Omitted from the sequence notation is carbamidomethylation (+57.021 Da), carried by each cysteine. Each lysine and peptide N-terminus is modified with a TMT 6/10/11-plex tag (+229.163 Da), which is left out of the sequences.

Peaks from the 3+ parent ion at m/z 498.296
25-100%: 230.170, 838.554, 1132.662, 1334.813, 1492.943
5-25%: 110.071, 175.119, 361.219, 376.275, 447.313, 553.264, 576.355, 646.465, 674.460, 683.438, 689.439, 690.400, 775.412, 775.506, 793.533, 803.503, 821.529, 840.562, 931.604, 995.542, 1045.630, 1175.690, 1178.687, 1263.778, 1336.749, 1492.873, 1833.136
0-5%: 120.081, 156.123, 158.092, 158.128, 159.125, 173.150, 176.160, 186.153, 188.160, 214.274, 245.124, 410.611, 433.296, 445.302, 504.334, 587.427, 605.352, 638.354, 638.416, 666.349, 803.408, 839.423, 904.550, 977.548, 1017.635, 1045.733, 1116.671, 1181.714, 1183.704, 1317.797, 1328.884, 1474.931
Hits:
1. TKESLDVSR | 90%
Mods: only the fixed ones | Chemical formula: C58[13C]8H115N15[15N]2O21 | Monoisotopic mass: 1491.8663 Da | Bond coverage: 4 of 8 | Protein's organism: Homo sapiens | Measured neutral mass: 1491.866 Da
Fragment assignments: {"tag ion": 230.17, "b6": 1132.66, "p": 1492.87, "y1": 175.12, "y3": 361.22, "b5": 1017.64, "y1-NH3": 158.09, "b4": 904.55, "y2-NH3": 245.12}

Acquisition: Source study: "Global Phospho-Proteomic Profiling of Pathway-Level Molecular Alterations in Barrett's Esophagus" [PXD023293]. In terms of species, the sample is from Homo sapiens. Experimental condition: material: esophageal biopsy; multiplexed: Barrett's esophagus, paired adjacent normal and non-Barrett's control biopsies. The peptides result from digestion with trypsin. The instrument was Q Exactive HF-X. Fragment m/z values are singly charged equivalents where a charge could be assigned, and as recorded otherwise.